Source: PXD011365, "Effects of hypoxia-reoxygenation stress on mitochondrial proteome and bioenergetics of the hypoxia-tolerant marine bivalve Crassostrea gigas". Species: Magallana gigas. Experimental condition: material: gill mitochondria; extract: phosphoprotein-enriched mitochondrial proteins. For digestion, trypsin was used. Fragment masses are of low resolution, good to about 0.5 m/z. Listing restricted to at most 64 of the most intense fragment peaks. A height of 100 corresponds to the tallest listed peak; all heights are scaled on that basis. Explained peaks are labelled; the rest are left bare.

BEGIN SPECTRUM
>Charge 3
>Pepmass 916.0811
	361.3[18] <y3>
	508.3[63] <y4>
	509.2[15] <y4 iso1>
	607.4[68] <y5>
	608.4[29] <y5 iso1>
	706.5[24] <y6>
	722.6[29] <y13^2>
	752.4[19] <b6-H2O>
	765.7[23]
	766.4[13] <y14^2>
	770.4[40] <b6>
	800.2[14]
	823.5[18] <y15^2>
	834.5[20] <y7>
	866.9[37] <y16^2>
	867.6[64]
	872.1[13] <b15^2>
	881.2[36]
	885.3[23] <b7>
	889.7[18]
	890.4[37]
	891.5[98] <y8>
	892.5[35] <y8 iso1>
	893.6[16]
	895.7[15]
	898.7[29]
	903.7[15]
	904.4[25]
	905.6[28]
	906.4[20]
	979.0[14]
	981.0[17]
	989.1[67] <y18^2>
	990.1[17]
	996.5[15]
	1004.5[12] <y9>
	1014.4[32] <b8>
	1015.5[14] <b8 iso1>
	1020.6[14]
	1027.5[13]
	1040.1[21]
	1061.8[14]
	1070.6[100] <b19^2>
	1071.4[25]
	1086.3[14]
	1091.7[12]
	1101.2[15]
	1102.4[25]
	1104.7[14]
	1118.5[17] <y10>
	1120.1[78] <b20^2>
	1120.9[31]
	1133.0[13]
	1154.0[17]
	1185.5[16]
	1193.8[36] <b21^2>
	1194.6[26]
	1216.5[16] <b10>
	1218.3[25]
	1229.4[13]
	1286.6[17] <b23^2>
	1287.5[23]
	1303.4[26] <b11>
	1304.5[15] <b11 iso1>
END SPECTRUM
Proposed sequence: FDFC(+57.02)TVDESDSPVENLGQVVFGER 0.99
Molecular formula: C119H176N30O43S; Mass error: -0.5 ppm; Intensity explained: 57%; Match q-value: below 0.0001; Precursor neutral mass: 2745.221 Da